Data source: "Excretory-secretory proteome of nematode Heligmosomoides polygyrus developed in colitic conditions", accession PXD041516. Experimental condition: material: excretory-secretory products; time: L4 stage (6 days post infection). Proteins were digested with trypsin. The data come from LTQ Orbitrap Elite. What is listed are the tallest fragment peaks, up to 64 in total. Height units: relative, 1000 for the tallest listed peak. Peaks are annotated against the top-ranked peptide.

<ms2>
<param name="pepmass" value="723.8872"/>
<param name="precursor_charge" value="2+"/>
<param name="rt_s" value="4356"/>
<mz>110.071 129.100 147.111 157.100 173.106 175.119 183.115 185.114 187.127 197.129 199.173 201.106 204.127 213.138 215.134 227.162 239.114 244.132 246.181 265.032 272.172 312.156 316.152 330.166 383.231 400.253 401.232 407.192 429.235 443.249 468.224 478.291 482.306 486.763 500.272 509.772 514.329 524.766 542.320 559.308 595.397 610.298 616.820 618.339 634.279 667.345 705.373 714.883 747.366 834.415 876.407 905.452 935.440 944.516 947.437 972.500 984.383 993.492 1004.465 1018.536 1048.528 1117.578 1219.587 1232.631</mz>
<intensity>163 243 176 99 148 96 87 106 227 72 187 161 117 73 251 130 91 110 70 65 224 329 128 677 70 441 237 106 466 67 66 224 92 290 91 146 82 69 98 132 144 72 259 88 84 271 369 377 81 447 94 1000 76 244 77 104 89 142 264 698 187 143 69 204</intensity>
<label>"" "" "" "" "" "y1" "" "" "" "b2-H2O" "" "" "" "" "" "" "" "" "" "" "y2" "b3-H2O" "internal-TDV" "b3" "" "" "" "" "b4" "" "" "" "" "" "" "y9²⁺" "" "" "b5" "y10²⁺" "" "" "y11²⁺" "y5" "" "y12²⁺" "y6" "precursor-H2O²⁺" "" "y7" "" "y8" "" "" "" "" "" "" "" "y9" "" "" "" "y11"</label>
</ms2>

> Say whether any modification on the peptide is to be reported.
Modifications to report: none.

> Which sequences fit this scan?
LTDVLAESMSKPR [confident]